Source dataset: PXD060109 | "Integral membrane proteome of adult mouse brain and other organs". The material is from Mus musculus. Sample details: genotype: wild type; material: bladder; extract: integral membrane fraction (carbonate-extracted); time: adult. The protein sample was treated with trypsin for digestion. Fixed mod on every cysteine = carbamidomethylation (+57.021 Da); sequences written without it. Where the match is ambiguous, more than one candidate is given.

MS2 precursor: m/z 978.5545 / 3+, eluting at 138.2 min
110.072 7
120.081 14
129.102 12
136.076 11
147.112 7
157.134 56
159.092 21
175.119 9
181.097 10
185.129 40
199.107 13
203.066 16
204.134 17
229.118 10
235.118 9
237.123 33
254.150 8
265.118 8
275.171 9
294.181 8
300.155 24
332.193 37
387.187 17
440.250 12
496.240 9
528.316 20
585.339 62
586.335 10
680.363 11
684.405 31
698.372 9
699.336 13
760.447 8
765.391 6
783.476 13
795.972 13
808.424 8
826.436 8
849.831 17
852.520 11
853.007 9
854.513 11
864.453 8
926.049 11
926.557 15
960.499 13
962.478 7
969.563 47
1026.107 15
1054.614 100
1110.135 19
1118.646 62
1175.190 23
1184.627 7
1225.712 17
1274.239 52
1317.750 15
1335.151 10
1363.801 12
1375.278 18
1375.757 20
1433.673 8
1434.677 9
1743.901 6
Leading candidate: ALDSPTLQGLSFIARPGELLAVVGPVGAGK (confidence 99%)
Chemical formula: C133H221N35O39 | Matched intensity: 78% | Cleavages seen: 23 of 29 | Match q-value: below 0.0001 | From protein: ATP-binding cassette sub-family C member 4 (Abcc4, E9Q236) | Observed mass: 2932.642 Da | Order taken from the database: A1-L2, P16-L20, P25-V26
Marked peaks:
| m/z | ion |
|---|---|
| 120.081 | Imm-F |
| 129.102 | y1-H2O |
| 147.112 | y1 |
| 157.134 | a2 |
| 181.097 | internal-PT-H2O |
| 185.129 | b2 |
| 199.107 | internal-PT |
| 203.066 | internal-DS |
| 204.134 | y2 |
| 229.118 | internal-LD |
| 254.150 | internal-VGP |
| 275.171 | y3 |
| 300.155 | b3 |
| 332.193 | y4 |
| 387.187 | b4 |
| 440.250 | internal-PTLQ |
| 528.316 | y6 |
| 585.339 | y7 |
| 680.363 | b7-H2O |
| 684.405 | y8 |
| 698.372 | b7 |
| 760.447 | y16²⁺ |
| 783.476 | y9 |
| 795.972 | y17²⁺ |
| 808.424 | b8-H2O |
| 826.436 | b8 |
| 852.520 | y18²⁺ |
| 854.513 | y10 |
| 926.049 | y19²⁺ |
| 926.557 | y19²⁺ iso1 |
| 969.563 | y20²⁺ |
| 1026.107 | y21²⁺ |
| 1054.614 | y22²⁺ |
| 1110.135 | y23-NH3²⁺ |
| 1118.646 | y23²⁺ |
| 1175.190 | y24²⁺ |
| 1225.712 | y25²⁺ |
| 1274.239 | y26²⁺ |
| 1317.750 | y27²⁺ |
| 1363.801 | y15 |
| 1375.278 | y28²⁺ |